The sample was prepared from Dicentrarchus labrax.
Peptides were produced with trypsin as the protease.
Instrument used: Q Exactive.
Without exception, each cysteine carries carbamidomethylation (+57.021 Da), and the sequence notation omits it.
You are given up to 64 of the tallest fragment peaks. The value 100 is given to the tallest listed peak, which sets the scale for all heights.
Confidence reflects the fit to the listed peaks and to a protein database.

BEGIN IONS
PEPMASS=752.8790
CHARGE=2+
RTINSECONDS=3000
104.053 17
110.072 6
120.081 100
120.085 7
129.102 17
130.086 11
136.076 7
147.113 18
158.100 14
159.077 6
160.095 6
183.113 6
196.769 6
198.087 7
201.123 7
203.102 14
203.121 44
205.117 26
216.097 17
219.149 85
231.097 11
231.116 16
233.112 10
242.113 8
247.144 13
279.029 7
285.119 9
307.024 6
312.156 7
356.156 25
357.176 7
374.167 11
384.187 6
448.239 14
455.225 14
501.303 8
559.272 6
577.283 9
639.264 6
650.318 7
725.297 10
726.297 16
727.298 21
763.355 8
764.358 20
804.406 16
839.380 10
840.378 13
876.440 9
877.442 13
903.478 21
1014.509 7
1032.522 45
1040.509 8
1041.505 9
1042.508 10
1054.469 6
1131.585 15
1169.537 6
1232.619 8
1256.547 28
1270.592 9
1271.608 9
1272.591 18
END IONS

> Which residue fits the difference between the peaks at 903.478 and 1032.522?
The gap equals 129.044 and corresponds to glutamate (E), which has a residue mass of 129.043.

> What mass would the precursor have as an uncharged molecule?
By the relation M = (m/z − 1.00728) × 2, M is 1503.743 Da.

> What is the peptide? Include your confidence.
ASNTVEVNIETAEK - 99%

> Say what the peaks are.
1032.522 → y9
356.156 → b4-H2O
903.478 → y8
147.113 → y1
129.102 → y1-H2O
804.406 → y7
1131.585 → y10
448.239 → y4
455.225 → b5-H2O
130.086 → y1-NH3
374.167 → b4
577.283 → y5
357.176 → internal-NIE
1014.509 → y9-H2O
159.077 → b2
559.272 → y5-H2O

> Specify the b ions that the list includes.
b2 and b4.

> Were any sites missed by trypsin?
Zero missed sites.

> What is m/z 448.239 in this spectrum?
The peak at m/z 448.239 is y4: the last 4 residues (TAEK), charge 1+.

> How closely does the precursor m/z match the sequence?
We calculate m/z 752.8781, so the error is +1.2 ppm.